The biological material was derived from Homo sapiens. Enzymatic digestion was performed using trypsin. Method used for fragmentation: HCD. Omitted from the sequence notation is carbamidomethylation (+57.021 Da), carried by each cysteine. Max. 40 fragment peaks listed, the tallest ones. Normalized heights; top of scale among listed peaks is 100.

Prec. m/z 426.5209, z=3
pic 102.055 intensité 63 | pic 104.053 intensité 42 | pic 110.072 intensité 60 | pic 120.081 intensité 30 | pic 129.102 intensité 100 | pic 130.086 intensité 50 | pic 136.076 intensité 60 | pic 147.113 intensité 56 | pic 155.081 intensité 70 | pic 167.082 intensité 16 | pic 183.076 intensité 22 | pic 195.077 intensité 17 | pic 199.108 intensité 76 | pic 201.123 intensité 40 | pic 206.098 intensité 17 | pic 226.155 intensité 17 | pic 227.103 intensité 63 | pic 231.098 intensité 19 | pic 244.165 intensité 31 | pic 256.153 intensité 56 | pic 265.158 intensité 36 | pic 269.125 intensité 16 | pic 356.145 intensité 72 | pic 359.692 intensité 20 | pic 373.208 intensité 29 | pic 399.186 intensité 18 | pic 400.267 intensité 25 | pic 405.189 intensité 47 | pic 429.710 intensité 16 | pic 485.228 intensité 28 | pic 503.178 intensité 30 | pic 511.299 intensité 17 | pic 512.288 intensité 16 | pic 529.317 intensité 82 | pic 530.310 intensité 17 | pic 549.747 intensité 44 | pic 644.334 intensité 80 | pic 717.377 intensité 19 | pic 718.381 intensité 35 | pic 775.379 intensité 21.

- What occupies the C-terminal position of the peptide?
  It is lysine (K).

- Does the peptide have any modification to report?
  Yes, namely oxidation on M4.

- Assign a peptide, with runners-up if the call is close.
  PEEM[Oxidation]MDERPK
Confidence in the match: very high, 98%

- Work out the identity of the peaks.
  147.113 [y1 +K] | 244.165 [y2 +P] | 400.267 [y3 +R] | 265.158 [y4 2+ +E] | 644.334 [y5 +D] | 775.379 [y6 +M] | 227.103 [b2 +PE] | 356.145 [b3 +E] | 503.178 [b4 +M[Oxidation]] | 129.102 [y1-H2O] | 130.086 [y1-NH3] | 226.155 [y2-H2O] | 511.299 [y4-H2O] | 512.288 [y4-NH3] | 256.153 [y4-H2O 2+] | 199.108 [a2] | 405.189 [prec-CH4SO 3+] | 102.055 [Imm-E] | 104.053 [Imm-M]